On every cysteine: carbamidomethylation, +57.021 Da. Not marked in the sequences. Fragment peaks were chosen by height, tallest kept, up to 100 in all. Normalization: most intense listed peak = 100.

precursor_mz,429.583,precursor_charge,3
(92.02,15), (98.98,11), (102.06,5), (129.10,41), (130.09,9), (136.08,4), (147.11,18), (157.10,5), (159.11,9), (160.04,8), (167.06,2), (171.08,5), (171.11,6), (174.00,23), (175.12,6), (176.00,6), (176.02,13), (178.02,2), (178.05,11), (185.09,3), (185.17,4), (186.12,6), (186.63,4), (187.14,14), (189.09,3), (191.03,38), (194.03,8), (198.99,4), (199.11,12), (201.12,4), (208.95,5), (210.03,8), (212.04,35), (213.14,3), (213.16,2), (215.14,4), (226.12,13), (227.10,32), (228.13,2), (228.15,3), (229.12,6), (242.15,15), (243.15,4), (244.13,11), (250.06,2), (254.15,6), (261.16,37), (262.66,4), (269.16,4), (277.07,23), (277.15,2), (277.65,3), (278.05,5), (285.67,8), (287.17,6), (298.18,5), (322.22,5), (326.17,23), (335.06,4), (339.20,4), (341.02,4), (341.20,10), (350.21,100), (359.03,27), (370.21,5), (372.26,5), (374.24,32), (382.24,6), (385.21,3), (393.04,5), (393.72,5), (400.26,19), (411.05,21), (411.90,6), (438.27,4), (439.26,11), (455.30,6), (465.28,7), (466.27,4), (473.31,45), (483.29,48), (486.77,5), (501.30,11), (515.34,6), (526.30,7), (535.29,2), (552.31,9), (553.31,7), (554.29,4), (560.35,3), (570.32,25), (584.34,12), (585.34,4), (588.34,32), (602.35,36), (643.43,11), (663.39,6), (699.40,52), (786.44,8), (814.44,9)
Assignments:
* 147.11 = y1 +K
* 261.16 = y2 +N
* 374.24 = y3 +L
* 473.31 = y4 +V
* 602.35 = y5 +E
* 699.40 = y6 +P
* 350.21 = y6++
* 786.44 = y7 +S
* 393.72 = y7++
* 186.12 = b2 +KG
* 287.17 = b3 +T
* 400.26 = b4 +L
* 501.30 = b5 +T
* 588.34 = b6 +S
* 814.44 = b8 +PE
* 129.10 = y1-H2O
* 130.09 = y1-NH3
* 243.15 = y2-H2O
* 244.13 = y2-NH3
* 455.30 = y4-H2O
* 584.34 = y5-H2O
* 341.20 = y6-H2O++
* 385.21 = y7-NH3++
* 269.16 = b3-H2O
* 382.24 = b4-H2O
* 483.29 = b5-H2O
* 242.15 = b5-H2O++
* 570.32 = b6-H2O
* 285.67 = b6-H2O++
* 372.26 = a4
* 157.10 = int. SP-CO
* 171.08 = int. TS-H2O
* 185.09 = int. SP
* 185.17 = int. VL-CO
* 187.14 = int. TL-CO
* 189.09 = int. TS
* 199.11 = int. PE-CO
* 201.12 = int. EV-CO
* 213.16 = int. VL
* 215.14 = int. TL
* 227.10 = int. PE
* 228.13 = int. LN
* 229.12 = int. EV
* 326.17 = int. PEV
* 102.06 = imm E
Rank 1: KGTLTSPEVLNK
Est. probability: 0.99
Other possibilities: none close
PTMs: none
Molecular formula: C56H99N15O19
Monoisotopic mass: 1285.7242 Da
Intensity explained: 62%
Bond coverage: 10 of 11
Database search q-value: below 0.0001
From protein: Probable binding protein component of ABC transporter (PA2204, Q9I1R3)
Measured neutral mass: 1285.727 Da
Residues the ladder does not order: K1-G2

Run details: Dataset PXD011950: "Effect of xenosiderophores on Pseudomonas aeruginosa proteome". Taxon: Pseudomonas aeruginosa PAO1. Recorded for this sample: strain: PAO1; material: cell lysate; medium: iron-starvation medium. Proteolysis was carried out with trypsin. The instrument used was Q Exactive.